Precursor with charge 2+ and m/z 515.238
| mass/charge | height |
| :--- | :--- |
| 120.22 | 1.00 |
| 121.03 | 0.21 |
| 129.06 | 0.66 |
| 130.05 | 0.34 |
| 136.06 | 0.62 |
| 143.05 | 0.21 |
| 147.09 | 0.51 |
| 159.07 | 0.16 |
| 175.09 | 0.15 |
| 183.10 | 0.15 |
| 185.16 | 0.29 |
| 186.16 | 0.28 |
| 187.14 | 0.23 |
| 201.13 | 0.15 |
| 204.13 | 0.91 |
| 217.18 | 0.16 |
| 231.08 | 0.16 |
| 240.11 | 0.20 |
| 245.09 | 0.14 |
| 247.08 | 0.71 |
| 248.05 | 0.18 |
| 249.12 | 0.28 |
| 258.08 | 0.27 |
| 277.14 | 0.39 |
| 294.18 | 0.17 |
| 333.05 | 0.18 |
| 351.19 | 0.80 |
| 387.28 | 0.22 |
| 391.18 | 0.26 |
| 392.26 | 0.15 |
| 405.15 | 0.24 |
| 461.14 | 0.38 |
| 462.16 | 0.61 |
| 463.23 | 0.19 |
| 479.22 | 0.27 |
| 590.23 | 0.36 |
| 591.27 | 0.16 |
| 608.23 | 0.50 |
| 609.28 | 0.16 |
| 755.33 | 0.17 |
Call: (-nh3)-QYFEQFGK
ID confidence: confident
Elemental formula: C50H64N10O14 | Calculated mass: 1028.4603 Da | Matched intensity: 53% | Order taken from the database: Q1-Y2
Labelled peaks:
imm. F: 120.22
y2: 204.13
y3: 351.19
a2: 247.08
y1-H2O: 129.06
imm. Y: 136.06
y1: 147.09
y5: 608.23
y4: 479.22
b2-NH3: 258.08
b3-NH3: 405.15
y4^2: 240.11
y6: 755.33
y5 13C: 609.28

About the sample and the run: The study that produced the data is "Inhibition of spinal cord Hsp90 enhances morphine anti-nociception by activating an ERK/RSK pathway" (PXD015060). organism=Mus musculus. The sample: material: spinal cord lysate; extract: SDS-PAGE gel slice, in-gel trypsin digest. For these measurements the instrument was Orbitrap Fusion Lumos. Fragment masses are of low resolution, good to about 0.5 m/z.